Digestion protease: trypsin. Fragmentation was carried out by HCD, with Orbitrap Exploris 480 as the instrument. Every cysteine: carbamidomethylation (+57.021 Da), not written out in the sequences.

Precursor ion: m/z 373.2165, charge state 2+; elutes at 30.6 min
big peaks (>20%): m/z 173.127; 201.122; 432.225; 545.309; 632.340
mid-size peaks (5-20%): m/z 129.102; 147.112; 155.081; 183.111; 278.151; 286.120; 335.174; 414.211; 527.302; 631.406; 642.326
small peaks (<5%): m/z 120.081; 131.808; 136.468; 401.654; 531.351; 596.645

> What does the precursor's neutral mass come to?
744.418 Da. Working: subtract the proton mass 1.00728 from the m/z, then multiply by 2.

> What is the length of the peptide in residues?
It contains 7 residues.

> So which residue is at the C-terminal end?
Residue: lysine (K).

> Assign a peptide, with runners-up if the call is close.
- LSLPGMK 99%

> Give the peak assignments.
* 129.10 = y1-H2O
* 147.11 = y1
* 155.08 = PG internal
* 173.13 = a2
* 183.11 = b2-H2O
* 201.12 = b2
* 278.15 = y2
* 286.12 = PGM internal
* 335.17 = y3
* 432.23 = y4
* 545.31 = y5
* 632.34 = y6

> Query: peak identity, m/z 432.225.
m/z 432.225 represents y4, namely the last 4 residues (PGMK), charge 1+.

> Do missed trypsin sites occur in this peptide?
None.

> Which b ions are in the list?
b2.

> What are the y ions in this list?
y1, y2, y3, y4, y5 and y6.